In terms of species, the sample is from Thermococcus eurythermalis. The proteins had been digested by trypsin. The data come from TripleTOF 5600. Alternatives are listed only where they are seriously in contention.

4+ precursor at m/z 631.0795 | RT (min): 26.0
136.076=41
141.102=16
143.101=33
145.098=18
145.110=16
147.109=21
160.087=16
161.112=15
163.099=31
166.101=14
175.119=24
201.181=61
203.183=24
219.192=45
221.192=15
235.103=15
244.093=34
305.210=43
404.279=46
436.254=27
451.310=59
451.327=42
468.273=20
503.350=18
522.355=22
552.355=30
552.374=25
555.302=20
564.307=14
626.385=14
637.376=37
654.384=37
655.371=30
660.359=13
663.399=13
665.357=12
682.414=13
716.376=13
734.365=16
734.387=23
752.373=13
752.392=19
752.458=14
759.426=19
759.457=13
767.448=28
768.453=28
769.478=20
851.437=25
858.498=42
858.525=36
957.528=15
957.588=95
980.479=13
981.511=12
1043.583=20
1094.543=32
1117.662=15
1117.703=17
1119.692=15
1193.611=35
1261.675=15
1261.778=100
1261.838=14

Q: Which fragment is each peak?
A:
y1: 451.310
intact tag: 305.210
imm. Y: 136.076
a3: 637.376
b8: 1193.611
internal-AGD: 244.093
b7: 1094.543
b1: 436.254
y2: 552.374
b4-H2O: 734.387
b4: 752.392
b2: 564.307
y4: 752.458
y3-H2O: 663.399
b3: 665.357

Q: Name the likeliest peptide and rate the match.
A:
  (itraq8)-MQTSVENVYAAGDVAETK(itraq8) 0.99

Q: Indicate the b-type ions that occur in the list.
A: b1, b2, b3, b4, b7 and b8.

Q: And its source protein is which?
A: CoA-disulfide reductase (TEU_06045, A0A097QTW0), residues 267 to 284.

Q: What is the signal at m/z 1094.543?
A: m/z 1094.543 is identified as b7, representing the first 7 residues (MQTSVEN), charge 1+.